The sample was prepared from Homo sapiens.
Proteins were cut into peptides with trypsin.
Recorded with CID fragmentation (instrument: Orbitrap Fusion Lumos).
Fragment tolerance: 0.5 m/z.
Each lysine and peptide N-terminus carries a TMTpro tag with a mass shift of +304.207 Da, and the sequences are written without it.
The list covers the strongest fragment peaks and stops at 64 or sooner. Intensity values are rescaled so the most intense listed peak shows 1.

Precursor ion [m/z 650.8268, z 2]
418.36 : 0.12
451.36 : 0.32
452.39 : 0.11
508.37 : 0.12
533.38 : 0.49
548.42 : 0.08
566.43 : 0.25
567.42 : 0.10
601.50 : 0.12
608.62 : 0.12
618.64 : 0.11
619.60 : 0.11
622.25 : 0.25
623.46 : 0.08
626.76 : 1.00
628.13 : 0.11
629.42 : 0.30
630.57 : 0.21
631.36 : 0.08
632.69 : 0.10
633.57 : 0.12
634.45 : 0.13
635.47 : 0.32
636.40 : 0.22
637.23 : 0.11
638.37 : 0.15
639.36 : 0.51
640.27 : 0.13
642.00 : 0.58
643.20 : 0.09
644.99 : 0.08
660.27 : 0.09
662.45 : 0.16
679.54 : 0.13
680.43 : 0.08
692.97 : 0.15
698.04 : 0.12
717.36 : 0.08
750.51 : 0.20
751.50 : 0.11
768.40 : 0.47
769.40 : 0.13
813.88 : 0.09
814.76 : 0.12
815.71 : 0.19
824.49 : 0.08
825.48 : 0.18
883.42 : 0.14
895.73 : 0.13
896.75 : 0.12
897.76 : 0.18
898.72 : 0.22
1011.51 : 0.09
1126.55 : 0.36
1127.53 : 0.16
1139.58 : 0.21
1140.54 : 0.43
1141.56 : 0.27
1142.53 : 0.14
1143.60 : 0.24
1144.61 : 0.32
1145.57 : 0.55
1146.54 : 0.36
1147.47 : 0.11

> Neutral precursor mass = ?
1299.639 Da, where the mass equals 2 times (m/z − 1.00728).

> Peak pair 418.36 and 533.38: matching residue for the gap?
A difference of 115.02 is observed; it matches aspartate (D), residue mass 115.03.

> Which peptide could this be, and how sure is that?
1. LDEYWDR, almost certain

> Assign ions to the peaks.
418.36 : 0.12 b(1)
451.36 : 0.32 none
452.39 : 0.11 none
508.37 : 0.12 none
533.38 : 0.49 b(2)
548.42 : 0.08 none
566.43 : 0.25 none
567.42 : 0.10 none
601.50 : 0.12 none
608.62 : 0.12 none
618.64 : 0.11 none
619.60 : 0.11 none
622.25 : 0.25 none
623.46 : 0.08 none
626.76 : 1.00 none
628.13 : 0.11 none
629.42 : 0.30 none
630.57 : 0.21 none
631.36 : 0.08 none
632.69 : 0.10 none
633.57 : 0.12 none
634.45 : 0.13 a(3)
635.47 : 0.32 none
636.40 : 0.22 none
637.23 : 0.11 none
638.37 : 0.15 none
639.36 : 0.51 y(4)
640.27 : 0.13 y(4) 13C
642.00 : 0.58 precursor-H2O 2+
643.20 : 0.09 none
644.99 : 0.08 none
660.27 : 0.09 none
662.45 : 0.16 b(3)
679.54 : 0.13 none
680.43 : 0.08 none
692.97 : 0.15 none
698.04 : 0.12 none
717.36 : 0.08 none
750.51 : 0.20 none
751.50 : 0.11 none
768.40 : 0.47 y(5)
769.40 : 0.13 y(5) 13C
813.88 : 0.09 none
814.76 : 0.12 none
815.71 : 0.19 none
824.49 : 0.08 none
825.48 : 0.18 b(4)
883.42 : 0.14 y(6)
895.73 : 0.13 none
896.75 : 0.12 none
897.76 : 0.18 none
898.72 : 0.22 none
1011.51 : 0.09 b(5)
1126.55 : 0.36 b(6)
1127.53 : 0.16 b(6) 13C
1139.58 : 0.21 none
1140.54 : 0.43 none
1141.56 : 0.27 none
1142.53 : 0.14 none
1143.60 : 0.24 none
1144.61 : 0.32 none
1145.57 : 0.55 none
1146.54 : 0.36 none
1147.47 : 0.11 none

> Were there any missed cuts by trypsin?
Count: 0.

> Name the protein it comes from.
tRNA (34-2'-O)-methyltransferase regulator WDR6 (WDR6, Q9NNW5), residues 840 to 846.